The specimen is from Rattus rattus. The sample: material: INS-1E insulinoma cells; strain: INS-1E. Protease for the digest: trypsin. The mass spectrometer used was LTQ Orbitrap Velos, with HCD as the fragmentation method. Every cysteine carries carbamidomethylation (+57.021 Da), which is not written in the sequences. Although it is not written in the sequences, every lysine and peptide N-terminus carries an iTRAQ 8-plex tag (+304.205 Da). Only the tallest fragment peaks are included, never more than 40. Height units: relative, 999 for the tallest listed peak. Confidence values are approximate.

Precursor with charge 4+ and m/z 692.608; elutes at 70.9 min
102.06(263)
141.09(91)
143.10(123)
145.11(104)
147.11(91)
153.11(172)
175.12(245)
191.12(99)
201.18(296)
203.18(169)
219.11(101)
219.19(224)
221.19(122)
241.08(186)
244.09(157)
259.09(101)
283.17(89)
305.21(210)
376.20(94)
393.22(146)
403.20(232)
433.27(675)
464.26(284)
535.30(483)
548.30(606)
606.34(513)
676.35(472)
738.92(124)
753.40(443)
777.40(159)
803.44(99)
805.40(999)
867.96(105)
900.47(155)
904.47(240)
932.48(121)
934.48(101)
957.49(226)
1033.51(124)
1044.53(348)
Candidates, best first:
#1 QDQEVEEEKSGFFAAAFAR (99%)
Elemental formula: C109[13C]14H187N31[15N]2O39
Bonds covered: 17 of 18
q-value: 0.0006
Protein match: Tubulin-specific chaperone C (Tbcc, M0R7S2)
Measured neutral mass: 2766.403 Da
Order taken from the database: F17-A18
Assigned peaks: [(102.06, "imm E"), (175.12, "y1"), (191.12, "int(FA-CO)"), (219.11, "int(FA)"), (241.08, "int(EE-H2O)"), (244.09, "int(DQ)"), (259.09, "int(EE)"), (305.21, "intact tag"), (376.20, "y3-NH3"), (393.22, "y3"), (433.27, "b1"), (464.26, "y4"), (535.30, "y5"), (548.30, "b2"), (606.34, "y6"), (676.35, "b3"), (738.92, "y11++"), (753.40, "y7"), (777.40, "a4"), (803.44, "y12++"), (805.40, "b4"), (867.96, "y13++"), (900.47, "y8"), (904.47, "b5"), (932.48, "y14++"), (934.48, "b11++"), (957.49, "y9"), (1033.51, "b6"), (1044.53, "y10")]